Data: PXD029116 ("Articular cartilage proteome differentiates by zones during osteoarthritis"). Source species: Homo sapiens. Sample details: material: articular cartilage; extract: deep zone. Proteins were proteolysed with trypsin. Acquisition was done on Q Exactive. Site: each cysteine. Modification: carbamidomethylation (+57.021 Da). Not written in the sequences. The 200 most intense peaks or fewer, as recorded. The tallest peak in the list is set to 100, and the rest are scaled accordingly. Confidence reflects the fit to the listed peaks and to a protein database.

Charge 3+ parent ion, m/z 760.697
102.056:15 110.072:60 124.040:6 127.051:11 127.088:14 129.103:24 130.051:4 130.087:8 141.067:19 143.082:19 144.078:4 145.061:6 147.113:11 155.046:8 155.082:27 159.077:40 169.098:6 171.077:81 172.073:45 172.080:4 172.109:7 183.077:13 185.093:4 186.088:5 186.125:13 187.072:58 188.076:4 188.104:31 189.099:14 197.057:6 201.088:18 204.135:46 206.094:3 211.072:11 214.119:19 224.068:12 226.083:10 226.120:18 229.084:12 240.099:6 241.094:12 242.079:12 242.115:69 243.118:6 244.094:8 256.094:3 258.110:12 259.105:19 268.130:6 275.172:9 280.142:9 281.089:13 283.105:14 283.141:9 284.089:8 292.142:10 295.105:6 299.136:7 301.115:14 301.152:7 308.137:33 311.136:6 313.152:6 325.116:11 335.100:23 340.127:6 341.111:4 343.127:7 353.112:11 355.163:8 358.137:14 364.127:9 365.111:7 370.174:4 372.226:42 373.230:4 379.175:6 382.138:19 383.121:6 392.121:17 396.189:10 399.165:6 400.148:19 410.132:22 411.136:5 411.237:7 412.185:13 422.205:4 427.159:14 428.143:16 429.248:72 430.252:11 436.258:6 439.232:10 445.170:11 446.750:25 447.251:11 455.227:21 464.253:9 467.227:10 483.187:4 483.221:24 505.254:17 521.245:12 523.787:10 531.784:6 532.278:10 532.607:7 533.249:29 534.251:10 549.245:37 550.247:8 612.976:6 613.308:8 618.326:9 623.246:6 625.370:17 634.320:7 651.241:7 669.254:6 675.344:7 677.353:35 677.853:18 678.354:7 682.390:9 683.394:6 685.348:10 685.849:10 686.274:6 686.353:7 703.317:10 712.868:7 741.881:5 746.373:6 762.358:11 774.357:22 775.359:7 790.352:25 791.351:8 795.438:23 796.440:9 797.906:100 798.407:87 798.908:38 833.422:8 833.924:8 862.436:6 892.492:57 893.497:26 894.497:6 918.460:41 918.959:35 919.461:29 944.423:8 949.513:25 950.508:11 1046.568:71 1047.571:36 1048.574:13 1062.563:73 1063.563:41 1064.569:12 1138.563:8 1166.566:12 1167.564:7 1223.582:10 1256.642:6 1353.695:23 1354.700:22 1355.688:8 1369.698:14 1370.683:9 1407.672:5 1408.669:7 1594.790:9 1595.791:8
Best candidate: GENGSP[+15.9949]GAP[+15.9949]GAP[+15.9949]GHPGPP[+15.9949]GPVGPAGK
How sure: toss-up
Alternatives: GENGSP[+15.9949]GAP[+15.9949]GAPGHP[+15.9949]GPP[+15.9949]GPVGPAGK (long shot)
Localization is not certain.
Neutral mass: 2279.069 Da
Peak identities, taking the likeliest candidate: 102.056 = immonium E, 110.072 = immonium H, 127.051 = GS-H2O internal, 127.088 = PG-CO internal, 129.103 = y1-H2O, 130.087 = y1-NH3, 143.082 = P[+15.9949]G-CO internal, 144.078 = NG-CO internal, 145.061 = GS internal, 147.113 = y1, 155.082 = PG internal, 159.077 = a2, 169.098 = PA internal, 171.077 = P[+15.9949]G internal, 172.073 = NG internal, 172.080 = P[+15.9949]G internal M+1, 183.077 = SP[+15.9949]-H2O internal, 185.093 = AP[+15.9949] internal, 186.125 = y2-H2O, 187.072 = b2, 188.076 = b2 M+1, 201.088 = SP[+15.9949] internal, 204.135 = y2, 226.083 = EN-H2O internal, 226.120 = GPA internal, 240.099 = GSP[+15.9949]-H2O internal, 241.094 = NGS-H2O internal, 242.115 = P[+15.9949]GA internal, 243.118 = P[+15.9949]GA internal M+1, 244.094 = EN internal, 258.110 = GSP[+15.9949] internal, 259.105 = NGS internal, 268.130 = GPP[+15.9949] internal, 275.172 = y3, 283.105 = b3-H2O, 283.141 = GPAG internal, 284.089 = b3-NH3, 292.142 = GHP internal, 299.136 = GAP[+15.9949]G internal, 301.115 = b3, 308.137 = P[+15.9949]GH internal, 313.152 = AP[+15.9949]GA internal, 340.127 = b4-H2O, 341.111 = b4-NH3, 355.163 = P[+15.9949]GAP[+15.9949] internal, 358.137 = b4, 372.226 = y4, 373.230 = y4 M+1, 379.175 = AP[+15.9949]GH internal, 412.185 = P[+15.9949]GAP[+15.9949]G internal, 422.205 = PGPP[+15.9949]G internal, 427.159 = b5-H2O, 428.143 = b5-NH3, 429.248 = y5, 430.252 = y5 M+1, 445.170 = b5, 446.750 = y10²⁺, 447.251 = y10²⁺ M+1, 464.253 = PP[+15.9949]GPV internal, 483.221 = P[+15.9949]GAP[+15.9949]GA internal, 523.787 = y12²⁺, 549.245 = P[+15.9949]GAP[+15.9949]GH internal, 550.247 = P[+15.9949]GAP[+15.9949]GH internal M+1, 625.370 = y7, 669.254 = b8-NH3, 677.353 = y15²⁺, 677.853 = y15²⁺ M+1, 678.354 = y15²⁺ M+2, 682.390 = y8, 683.394 = y8 M+1, 686.274 = b8, 712.868 = y16²⁺, 795.438 = y9, 796.440 = y9 M+1, 797.906 = y18²⁺, 798.407 = y18²⁺ M+1, 798.908 = y18²⁺ M+2, 833.422 = y19²⁺, 833.924 = y19²⁺ M+1, 892.492 = y10, 893.497 = y10 M+1, 894.497 = y10 M+2, 918.460 = y21²⁺, 918.959 = y21²⁺ M+1, 919.461 = y21²⁺ M+2, 949.513 = y11, 950.508 = y11 M+1, 1046.568 = y12, 1047.571 = y12 M+1, 1048.574 = y12 M+2, 1353.695 = y15, 1354.700 = y15 M+1, 1594.790 = y18, 1595.791 = y18 M+1